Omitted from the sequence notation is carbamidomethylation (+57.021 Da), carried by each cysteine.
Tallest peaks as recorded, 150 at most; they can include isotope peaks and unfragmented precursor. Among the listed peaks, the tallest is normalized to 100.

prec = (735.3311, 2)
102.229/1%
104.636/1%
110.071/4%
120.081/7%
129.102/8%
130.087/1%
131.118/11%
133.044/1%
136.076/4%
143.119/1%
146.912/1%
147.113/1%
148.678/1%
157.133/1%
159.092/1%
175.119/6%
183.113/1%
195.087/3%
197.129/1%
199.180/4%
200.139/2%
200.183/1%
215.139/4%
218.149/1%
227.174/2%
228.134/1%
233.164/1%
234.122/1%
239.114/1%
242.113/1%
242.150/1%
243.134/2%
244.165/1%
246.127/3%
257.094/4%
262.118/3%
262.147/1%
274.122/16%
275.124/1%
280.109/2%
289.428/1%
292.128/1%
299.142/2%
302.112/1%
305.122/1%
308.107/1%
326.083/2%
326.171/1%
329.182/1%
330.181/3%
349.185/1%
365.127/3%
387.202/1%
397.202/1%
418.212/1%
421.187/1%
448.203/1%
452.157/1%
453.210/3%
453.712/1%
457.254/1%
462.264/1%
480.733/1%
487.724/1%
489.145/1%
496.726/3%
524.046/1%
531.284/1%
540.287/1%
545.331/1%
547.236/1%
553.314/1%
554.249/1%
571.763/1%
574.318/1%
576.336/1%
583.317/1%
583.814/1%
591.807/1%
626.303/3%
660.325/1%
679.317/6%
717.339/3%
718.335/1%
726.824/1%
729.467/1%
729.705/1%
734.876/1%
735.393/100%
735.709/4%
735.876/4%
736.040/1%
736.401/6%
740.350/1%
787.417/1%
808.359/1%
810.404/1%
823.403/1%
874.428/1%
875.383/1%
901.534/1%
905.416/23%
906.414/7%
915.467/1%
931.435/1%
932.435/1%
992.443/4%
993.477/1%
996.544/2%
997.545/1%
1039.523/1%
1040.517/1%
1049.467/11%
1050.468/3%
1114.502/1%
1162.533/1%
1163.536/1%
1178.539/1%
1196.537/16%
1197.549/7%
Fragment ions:
- 905.416: y8
- 1196.537: y11
- 274.122: b2
- 1049.467: y10
- 1197.549: y11 M+1
- 120.081: Imm-F
- 906.414: y8 M+1
- 175.119: y1
- 679.317: y6
- 992.443: y9
- 453.210: y8++
- 1050.468: y10 M+1
- 496.726: y9++
- 365.127: internal CFG
- 246.127: a2
- 280.109: internal CF-CO
- 452.157: internal CFGS
- 487.724: y9-H2O++
- 349.185: y3
- 308.107: internal CF
- 292.128: internal FGS
- 242.113: internal GSP
- 275.124: b2 M+1
- 547.236: b5-H2O
- 462.264: y4
- 453.712: y8++ M+1
- 808.359: y7
- 133.044: Imm-C(cam)
- 726.824: prec-NH3++
- 1178.539: y11-H2O
- 262.147: y2
- 421.187: b3
Interpretation: LCFGSPEGCISSR, probability 0.99
Modifications: only the fixed ones; Precursor mass error: +2.6 ppm; Share of listed intensity explained: 36%; Source protein: Ferric-chelate reductase 1 homolog (PSYICH_LOCUS2661, A0A9P0CKF4); Protein's organism: Psylliodes chrysocephalus; Stretches of unproven order: L1-C2, G8-C9

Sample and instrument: The sample was sourced from Psylliodes chrysocephalus. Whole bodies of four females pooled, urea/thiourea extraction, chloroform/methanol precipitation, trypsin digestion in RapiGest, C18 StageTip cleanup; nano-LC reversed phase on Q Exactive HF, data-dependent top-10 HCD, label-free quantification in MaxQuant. The sample: material: whole body, adult females (pool of 4). Enzyme: trypsin. Fragmentation mode: HCD.